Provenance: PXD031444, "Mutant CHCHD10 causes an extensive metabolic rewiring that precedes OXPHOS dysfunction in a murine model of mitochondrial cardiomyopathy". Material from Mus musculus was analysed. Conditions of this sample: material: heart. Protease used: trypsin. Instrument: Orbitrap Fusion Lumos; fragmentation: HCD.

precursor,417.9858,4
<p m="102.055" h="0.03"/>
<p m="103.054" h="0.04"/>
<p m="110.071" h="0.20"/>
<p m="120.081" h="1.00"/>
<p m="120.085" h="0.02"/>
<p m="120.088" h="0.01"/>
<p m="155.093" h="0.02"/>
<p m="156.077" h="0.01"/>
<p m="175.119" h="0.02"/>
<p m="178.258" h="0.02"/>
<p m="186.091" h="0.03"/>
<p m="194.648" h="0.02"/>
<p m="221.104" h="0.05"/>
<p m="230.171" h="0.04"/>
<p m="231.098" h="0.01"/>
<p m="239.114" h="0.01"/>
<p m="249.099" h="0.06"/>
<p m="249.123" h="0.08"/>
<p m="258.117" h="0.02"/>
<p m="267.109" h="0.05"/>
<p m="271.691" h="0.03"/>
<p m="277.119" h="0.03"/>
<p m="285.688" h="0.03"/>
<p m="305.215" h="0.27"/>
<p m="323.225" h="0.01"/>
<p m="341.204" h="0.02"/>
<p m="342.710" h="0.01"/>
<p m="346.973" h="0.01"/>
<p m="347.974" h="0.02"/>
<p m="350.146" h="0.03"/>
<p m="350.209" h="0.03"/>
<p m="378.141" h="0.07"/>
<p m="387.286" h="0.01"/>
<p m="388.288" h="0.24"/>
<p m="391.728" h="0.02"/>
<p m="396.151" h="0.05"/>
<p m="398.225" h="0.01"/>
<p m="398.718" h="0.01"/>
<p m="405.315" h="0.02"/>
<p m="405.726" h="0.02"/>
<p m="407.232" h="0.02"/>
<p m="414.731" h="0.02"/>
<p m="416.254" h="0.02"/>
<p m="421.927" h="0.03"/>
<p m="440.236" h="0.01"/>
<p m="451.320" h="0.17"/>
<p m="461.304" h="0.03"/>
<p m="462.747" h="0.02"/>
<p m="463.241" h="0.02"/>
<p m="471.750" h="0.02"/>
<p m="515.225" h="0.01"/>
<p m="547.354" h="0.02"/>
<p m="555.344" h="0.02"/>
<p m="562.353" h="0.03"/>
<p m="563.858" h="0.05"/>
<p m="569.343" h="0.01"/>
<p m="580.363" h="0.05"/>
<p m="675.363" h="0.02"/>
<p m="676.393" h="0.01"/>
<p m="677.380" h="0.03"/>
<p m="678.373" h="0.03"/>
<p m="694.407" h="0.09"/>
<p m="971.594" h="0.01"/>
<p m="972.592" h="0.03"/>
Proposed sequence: FEEHK(tmtpro)NEK(tmtpro) (prob. 99%)
Mods: a TMTpro tag on K5 and a TMTpro tag on K8
Molecular formula: C62[13C]14H119N15[15N]4O22
Theoretical neutral mass: 1667.9128 Da
Mass error: +0.8 ppm
Cleavages seen: 6 of 7
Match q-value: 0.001
Organism: Mus musculus
Precursor neutral mass: 1667.914 Da
Peak annotations: imm(E) = 102.055 | imm(H) = 110.071 | imm(F) = 120.081 | internal-EH-CO = 239.114 | internal-EH-H2O = 249.099 | a2 = 249.123 | internal-EH = 267.109 | b2 = 277.119 | tag ion = 305.215 | internal-EEH-H2O = 378.141 | internal-EEH = 396.151 | y5^3+ = 421.927 | y1 = 451.320 | internal-K(tmtpro)N = 547.354 | y4-NH3^2+ = 555.344 | y2-H2O = 562.353 | y4^2+ = 563.858 | y2 = 580.363 | y3-H2O = 676.393 | y3-NH3 = 677.380 | y3 = 694.407